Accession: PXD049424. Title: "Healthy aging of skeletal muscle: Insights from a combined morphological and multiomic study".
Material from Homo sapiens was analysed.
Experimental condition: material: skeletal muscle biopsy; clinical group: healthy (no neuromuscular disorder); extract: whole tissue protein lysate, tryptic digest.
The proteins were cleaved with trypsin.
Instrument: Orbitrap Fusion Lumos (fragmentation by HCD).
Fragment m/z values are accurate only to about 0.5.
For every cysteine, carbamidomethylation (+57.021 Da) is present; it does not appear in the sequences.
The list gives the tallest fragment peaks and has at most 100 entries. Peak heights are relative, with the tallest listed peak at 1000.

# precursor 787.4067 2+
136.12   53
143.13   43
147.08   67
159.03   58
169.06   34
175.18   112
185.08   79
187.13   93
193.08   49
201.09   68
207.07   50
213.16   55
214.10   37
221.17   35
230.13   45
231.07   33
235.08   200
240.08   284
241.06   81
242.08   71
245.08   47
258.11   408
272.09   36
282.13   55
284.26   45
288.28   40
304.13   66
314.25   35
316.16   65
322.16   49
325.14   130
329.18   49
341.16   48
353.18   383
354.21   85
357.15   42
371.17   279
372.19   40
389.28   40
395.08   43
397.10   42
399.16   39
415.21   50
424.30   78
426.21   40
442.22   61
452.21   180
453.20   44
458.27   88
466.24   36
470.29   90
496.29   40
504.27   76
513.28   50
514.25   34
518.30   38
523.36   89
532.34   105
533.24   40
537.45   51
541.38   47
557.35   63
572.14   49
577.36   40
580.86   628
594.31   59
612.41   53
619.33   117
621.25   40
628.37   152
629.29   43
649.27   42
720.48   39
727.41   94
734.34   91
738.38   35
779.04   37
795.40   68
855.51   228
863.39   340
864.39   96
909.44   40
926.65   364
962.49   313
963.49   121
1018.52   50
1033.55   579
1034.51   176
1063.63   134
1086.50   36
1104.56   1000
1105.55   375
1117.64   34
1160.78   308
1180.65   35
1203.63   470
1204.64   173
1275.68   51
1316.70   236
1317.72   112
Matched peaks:
ion	m/z
y1	175.18
a2	230.13
b2-18	240.08
b2	258.11
y2	304.13
b3-18	353.18
b3	371.17
b3 13C	372.19
y3-18	399.16
a4	442.22
b4-18	452.21
b4	470.29
a5	513.28
y4	518.30
b5-18	523.36
b5	541.38
b6-18	594.31
b6	612.41
y5	619.33
y6	734.34
y7	863.39
y7 13C	864.39
y8	962.49
y8 13C	963.49
y9	1033.55
y9 13C	1034.51
y10-18	1086.50
y10	1104.56
y10 13C	1105.55
y11	1203.63
y11 13C	1204.64
y12	1316.70
y12 13C	1317.72
Assignment: EQLVAAVEDTTLER (near certain, 99%)
Mods: none
Error: -0.4 ppm
Matched intensity: 56%
Backbone bonds with an ion: 11 of 13
From protein: Obscurin (OBSCN, Q5VST9)
Precursor neutral mass: 1572.799 Da